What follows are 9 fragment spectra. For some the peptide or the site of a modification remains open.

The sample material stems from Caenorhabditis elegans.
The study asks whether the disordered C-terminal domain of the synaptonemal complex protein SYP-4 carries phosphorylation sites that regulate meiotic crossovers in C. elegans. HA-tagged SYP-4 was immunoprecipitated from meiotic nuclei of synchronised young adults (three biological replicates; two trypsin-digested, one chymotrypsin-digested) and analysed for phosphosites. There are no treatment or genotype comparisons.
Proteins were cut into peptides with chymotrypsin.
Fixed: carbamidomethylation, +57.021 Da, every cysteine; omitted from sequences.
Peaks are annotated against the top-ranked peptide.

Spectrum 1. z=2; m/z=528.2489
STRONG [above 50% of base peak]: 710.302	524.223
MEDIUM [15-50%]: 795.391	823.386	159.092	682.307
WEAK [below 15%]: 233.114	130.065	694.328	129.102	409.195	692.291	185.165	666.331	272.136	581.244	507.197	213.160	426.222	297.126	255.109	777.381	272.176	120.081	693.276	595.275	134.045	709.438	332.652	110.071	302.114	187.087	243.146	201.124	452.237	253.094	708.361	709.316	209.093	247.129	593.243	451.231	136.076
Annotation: 134.05 y1, 233.11 y2, 272.14 b2, 409.20 b3, 524.22 b4, 710.30 b5, 823.39 b6, 255.11 b2-NH3, 507.20 b4-NH3, 692.29 b5-H2O, 693.28 b5-NH3, 682.31 a5, 795.39 a6, 185.17 internal IV-CO, 213.16 internal IV, 253.09 internal HD, 302.11 internal DW, 595.28 internal RHDW, 110.07 immonium H, 159.09 immonium W
Leading candidate: DRHDWIVD (confidence 99%)
Mods: none; Calculated mass: 1054.4832 Da; Share of listed intensity explained: 86%; Cleavages seen: 6 of 7; Species: Caenorhabditis elegans; Residues the ladder does not order: D1-R2

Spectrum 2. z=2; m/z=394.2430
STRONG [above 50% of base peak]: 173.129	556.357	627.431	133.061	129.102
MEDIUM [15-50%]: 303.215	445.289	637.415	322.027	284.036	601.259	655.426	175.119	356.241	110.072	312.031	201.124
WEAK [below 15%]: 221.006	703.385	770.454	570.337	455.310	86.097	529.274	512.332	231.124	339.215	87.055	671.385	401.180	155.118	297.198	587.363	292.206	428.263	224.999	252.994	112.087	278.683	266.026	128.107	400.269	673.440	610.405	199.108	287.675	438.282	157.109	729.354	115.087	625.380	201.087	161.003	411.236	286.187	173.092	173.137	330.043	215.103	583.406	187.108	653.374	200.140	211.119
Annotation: 133.06 y1, 587.36 y5, 201.12 b2, 428.26 b4, 556.36 b5, 278.68 b5 2+, 655.43 b6, 215.10 y2-NH3, 570.34 y5-NH3, 339.22 b3-H2O, 411.24 b4-NH3, 637.42 b6-H2O, 173.13 a2, 400.27 a4, 627.43 a6, 356.24 internal RAK, 455.31 internal VRAK, 87.06 immonium N, 112.09 immonium R-NH3
Leading candidate: TVRAKVN (confidence 95%)
Mods: none; Calculated mass: 786.4712 Da; Share of listed intensity explained: 48%; Cleavages seen: 4 of 6; Species: Caenorhabditis elegans; Residues the ladder does not order: T1-V2, R3-A4

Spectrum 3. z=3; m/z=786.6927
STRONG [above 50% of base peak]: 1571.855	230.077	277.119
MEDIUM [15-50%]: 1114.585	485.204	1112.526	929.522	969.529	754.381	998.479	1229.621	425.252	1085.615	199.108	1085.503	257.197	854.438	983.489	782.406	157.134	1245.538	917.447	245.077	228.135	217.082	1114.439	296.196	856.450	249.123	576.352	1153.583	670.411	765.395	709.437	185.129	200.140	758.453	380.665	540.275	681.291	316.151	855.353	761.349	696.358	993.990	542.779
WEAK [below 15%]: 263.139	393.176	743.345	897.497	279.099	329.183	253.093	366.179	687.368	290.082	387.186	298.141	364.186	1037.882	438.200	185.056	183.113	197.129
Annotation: 425.25 y4, 540.28 y5, 782.41 y7, 998.48 y9, 1085.50 y10, 1245.54 y11, 257.20 b2, 576.35 b5, 854.44 b7, 983.49 b8, 1112.53 b9
Leading candidate: KKGVYYDEECSSEELDHGVL isolated at M+1 (confidence 99%)
Mods: only the fixed ones; Calculated mass: 2356.0529 Da; Share of listed intensity explained: 18%; Cleavages seen: 10 of 19; Species: Caenorhabditis elegans; Residues the ladder does not order: G3-Y5, Y6-D7, S12-E13, E14-L15, H17-L20

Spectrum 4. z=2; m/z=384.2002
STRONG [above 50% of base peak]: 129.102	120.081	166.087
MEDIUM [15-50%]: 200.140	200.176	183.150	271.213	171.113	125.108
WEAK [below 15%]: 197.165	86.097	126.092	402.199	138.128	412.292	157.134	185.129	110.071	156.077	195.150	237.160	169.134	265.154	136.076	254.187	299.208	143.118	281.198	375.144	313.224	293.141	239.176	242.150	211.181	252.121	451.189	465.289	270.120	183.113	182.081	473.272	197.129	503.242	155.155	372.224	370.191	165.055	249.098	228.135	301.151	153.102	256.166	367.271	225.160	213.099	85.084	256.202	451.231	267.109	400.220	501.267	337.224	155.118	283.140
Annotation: nothing assigned
Leading candidate: unassigned

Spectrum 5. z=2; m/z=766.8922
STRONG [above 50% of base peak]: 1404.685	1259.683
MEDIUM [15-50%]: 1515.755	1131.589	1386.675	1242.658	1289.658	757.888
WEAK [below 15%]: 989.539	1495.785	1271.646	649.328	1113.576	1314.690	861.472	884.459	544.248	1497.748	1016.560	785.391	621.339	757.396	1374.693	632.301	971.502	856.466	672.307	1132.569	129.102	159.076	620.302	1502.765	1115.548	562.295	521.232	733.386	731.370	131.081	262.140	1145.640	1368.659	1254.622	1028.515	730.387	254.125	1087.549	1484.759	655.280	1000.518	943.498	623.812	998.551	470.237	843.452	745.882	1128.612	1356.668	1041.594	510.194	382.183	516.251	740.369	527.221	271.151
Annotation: 262.14 y2, 562.30 y5, 649.33 y6, 861.47 y8, 989.54 y9, 1145.64 y10, 1259.68 y11, 159.08 b2, 544.25 b5, 672.31 b6, 785.39 b7, 884.46 b8, 1028.52 b10, 1115.55 b11, 1271.65 b12, 1386.68 b13, 129.10 y1-H2O, 632.30 y6-NH3, 730.39 y7-H2O, 731.37 y7-NH3, 1128.61 y10-NH3, 1242.66 y11-NH3, 621.34 y11-H2O 2+, 527.22 b5-NH3, 655.28 b6-NH3, 1254.62 b12-NH3, 1368.66 b13-H2O, 131.08 a2, 516.25 a5, 757.40 a7, 856.47 a8, 1000.52 a10, 1087.55 a11, 757.89 p-H2O 2+, 271.15 internal NR
Leading candidate: SADNRQIVSGSRDK (confidence 99%)
Mods: none; Calculated mass: 1531.7703 Da; Share of listed intensity explained: 47%; Cleavages seen: 12 of 13; Species: Caenorhabditis elegans; Residues the ladder does not order: S1-A2

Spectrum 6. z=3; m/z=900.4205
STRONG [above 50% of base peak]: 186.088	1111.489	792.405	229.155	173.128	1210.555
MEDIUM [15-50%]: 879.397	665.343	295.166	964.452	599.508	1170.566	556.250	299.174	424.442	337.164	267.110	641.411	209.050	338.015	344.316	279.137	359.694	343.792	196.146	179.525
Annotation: 295.17 y2, 186.09 b2, 299.17 b3, 792.41 b7, 964.45 b9, 1111.49 b10, 556.25 b10 2+, 1210.56 b11, 267.11 internal HE, 337.16 internal HAQ
Leading candidate: ANIVHEQGDM(ox)VDSIEANVEHAQIY isolated at M+1 (confidence 90%)
Mods: oxidation on M10; Calculated mass: 2697.2341 Da; Share of listed intensity explained: 48%; Cleavages seen: 7 of 23; Species: Caenorhabditis elegans; Residues the ladder does not order: A1-N2, V4-Q7, G8-D9, D12-Q22, I23-Y24

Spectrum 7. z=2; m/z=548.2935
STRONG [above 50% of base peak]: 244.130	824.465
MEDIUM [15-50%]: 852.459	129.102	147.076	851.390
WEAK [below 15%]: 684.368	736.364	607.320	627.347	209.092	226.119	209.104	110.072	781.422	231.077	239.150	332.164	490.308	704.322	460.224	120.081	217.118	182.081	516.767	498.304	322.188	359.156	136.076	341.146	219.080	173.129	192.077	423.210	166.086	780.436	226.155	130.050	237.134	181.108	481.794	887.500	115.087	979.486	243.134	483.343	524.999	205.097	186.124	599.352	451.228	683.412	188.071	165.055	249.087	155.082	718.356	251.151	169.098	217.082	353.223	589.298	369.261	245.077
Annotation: 147.08 y1, 244.13 y2, 369.26 b3, 498.30 b4, 627.35 b5, 684.37 b6, 781.42 b7, 852.46 b8, 130.05 y1-NH3, 226.12 y2-H2O, 979.49 y9-NH3, 239.15 b2-NH3, 599.35 a5, 824.47 a8, 155.08 internal GP, 169.10 internal PA, 243.13 internal LE
Leading candidate: VRLEEGPAPQ (confidence 99%)
Mods: none; Calculated mass: 1094.5720 Da; Share of listed intensity explained: 60%; Cleavages seen: 7 of 9; Species: Caenorhabditis elegans; Residues the ladder does not order: V1-L3

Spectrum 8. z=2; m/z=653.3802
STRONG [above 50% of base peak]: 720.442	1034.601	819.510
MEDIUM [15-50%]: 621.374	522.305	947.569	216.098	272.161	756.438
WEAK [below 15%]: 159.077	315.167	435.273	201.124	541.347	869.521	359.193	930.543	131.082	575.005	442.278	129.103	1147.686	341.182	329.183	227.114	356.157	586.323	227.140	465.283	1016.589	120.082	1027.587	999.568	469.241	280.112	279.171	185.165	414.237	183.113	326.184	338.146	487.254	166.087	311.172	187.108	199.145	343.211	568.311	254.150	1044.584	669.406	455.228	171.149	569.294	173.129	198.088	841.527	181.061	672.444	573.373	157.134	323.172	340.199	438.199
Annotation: 166.09 y1, 279.17 y2, 435.27 y3, 522.31 y4, 621.37 y5, 720.44 y6, 819.51 y7, 947.57 y8, 1034.60 y9, 1147.69 y10, 159.08 b2, 272.16 b3, 359.19 b4, 487.25 b5, 586.32 b6, 1027.59 b10, 930.54 y8-NH3, 465.28 y8-H2O 2+, 1016.59 y9-H2O, 254.15 b3-H2O, 341.18 b4-H2O, 469.24 b5-H2O, 568.31 b6-H2O, 569.29 b6-NH3, 131.08 a2, 171.15 internal VV-CO, 173.13 internal IS-CO, 183.11 internal IS-H2O, 187.11 internal VS, 198.09 internal SQ-H2O, 199.15 internal VV, 201.12 internal IS, 216.10 internal SQ, 311.17 internal ISQ-H2O, 315.17 internal SQV, 329.18 internal ISQ, 343.21 internal VSR, 414.24 internal SQVV, 442.28 internal VVSR, 120.08 immonium F
Leading candidate: SAISQVVVSRIF (confidence 99%)
Mods: none; Calculated mass: 1304.7452 Da; Share of listed intensity explained: 83%; Cleavages seen: 10 of 11; Species: Caenorhabditis elegans; Residues the ladder does not order: S1-A2

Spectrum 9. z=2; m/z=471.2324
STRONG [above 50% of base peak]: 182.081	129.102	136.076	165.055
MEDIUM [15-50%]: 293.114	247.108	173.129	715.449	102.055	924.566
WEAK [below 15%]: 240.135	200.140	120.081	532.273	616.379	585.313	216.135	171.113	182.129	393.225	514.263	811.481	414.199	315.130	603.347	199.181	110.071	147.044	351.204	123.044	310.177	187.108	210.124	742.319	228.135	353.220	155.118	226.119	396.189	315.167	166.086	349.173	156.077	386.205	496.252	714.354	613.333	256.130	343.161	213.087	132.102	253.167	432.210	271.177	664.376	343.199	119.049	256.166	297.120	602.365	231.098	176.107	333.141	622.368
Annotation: 182.08 y1, 742.32 y7, 200.14 b2, 271.18 b3, 532.27 b6, 293.11 y2-H2O, 182.13 b2-H2O, 253.17 b3-H2O, 514.26 b6-H2O, 613.33 b7-H2O, 333.14 internal ASSS, 102.06 immonium E, 136.08 immonium Y
Leading candidate: AKASSSVEY (confidence 99%)
Mods: none; Calculated mass: 940.4502 Da; Share of listed intensity explained: 36%; Cleavages seen: 4 of 8; Species: Caenorhabditis elegans; Residues the ladder does not order: A1-K2, V7-E8